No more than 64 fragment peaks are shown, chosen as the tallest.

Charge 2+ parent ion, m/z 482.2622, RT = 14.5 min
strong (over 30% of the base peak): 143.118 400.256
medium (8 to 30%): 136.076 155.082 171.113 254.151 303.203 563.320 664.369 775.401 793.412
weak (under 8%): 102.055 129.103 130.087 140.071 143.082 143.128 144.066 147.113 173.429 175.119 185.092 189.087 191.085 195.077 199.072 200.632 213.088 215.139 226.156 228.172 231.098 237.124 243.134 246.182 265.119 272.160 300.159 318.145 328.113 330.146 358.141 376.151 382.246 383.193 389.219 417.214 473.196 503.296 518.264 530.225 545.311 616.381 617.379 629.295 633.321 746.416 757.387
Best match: GLETYPGVK (confidence 0.99)
Modified residues: none
Elemental formula: C44H70N10O14
Intensity explained: 87%
Measured neutral mass: 962.510 Da
Termini: one end was not made by the enzyme
Explained peaks:
147.11: y(1)
246.18: y(2)
303.20: y(3)
400.26: y(4)
200.63: y(4)^2+
563.32: y(5)
664.37: y(6)
793.41: y(7)
171.11: b(2)
300.16: b(3)
129.10: y(1)-H2O
130.09: y(1)-NH3
228.17: y(2)-H2O
382.25: y(4)-H2O
775.40: y(7)-H2O
383.19: b(4)-H2O
143.12: a(2)
272.16: a(3)
155.08: internal PG
213.09: internal ET-H2O
215.14: internal LE-CO
231.10: internal ET
237.12: internal TY-CO
243.13: internal LE
254.15: internal PGV
265.12: internal TY
318.15: internal YPG
417.21: internal YPGV
102.06: imm E
136.08: imm Y

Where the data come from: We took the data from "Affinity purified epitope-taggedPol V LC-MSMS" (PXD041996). Material from Arabidopsis thaliana was analysed. Conditions of this sample: strain: T87 cell line; material: cultured cells; genotype: stably expressing 3xFLAG-10xHis-NRPE1 and GFP; extract: anti-FLAG affinity purified Pol V complex; medium: JPL3 medium. Proteolytic enzyme: trypsin. Setup: Q Exactive, HCD.